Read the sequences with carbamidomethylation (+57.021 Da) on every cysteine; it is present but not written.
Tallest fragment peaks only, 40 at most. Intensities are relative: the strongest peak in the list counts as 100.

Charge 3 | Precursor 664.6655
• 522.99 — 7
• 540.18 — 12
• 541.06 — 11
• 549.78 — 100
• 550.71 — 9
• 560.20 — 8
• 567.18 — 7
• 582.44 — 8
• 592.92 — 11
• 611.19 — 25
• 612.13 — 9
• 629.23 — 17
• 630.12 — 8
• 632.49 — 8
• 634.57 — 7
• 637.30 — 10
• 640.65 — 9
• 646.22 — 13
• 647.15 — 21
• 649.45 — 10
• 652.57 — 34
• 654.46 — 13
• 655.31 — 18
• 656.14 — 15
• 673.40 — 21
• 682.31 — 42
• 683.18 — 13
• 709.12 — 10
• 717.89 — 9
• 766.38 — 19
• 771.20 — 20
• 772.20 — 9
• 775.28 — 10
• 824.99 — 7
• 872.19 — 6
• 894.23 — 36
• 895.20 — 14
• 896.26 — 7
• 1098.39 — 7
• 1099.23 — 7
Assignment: ELTVDAPPAPETPPATEEK (prob. 90%)
Modifications: none | Theoretical neutral mass: 1990.9735 Da | Precursor mass error: +0.6 ppm | From protein: Translation elongation factor EF1B beta/delta subunit guanine nucleotide exchange domain-containing protein (KP509_23G080700, A0A8T2S1M7) | Protein positions: 89-107 | Order not shown by the fragments: E1-T3, P7-A9, P10-E11, P13-K19
Peaks accounted for:
y7: 771.20
y8: 872.19
y10: 1098.39
y10++: 549.78
y13++: 682.31
y14++: 717.89
y15++: 775.28
y16++: 824.99
b6: 629.23
b9: 894.23
y15-H2O++: 766.38
b5-H2O: 540.18
b12++ or b6-H2O: 611.19
b6 13C: 630.12
y7 13C: 772.20
b9 13C: 895.20

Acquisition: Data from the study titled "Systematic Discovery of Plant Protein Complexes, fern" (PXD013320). The sample was obtained from Ceratopteris richardii. Experimental condition: run type: fraction series; material: frond extract; extract: native extract, size exclusion chromatography. The protease here was trypsin. Instrument = Orbitrap Fusion. Expect fragment mass errors of up to 0.5 m/z.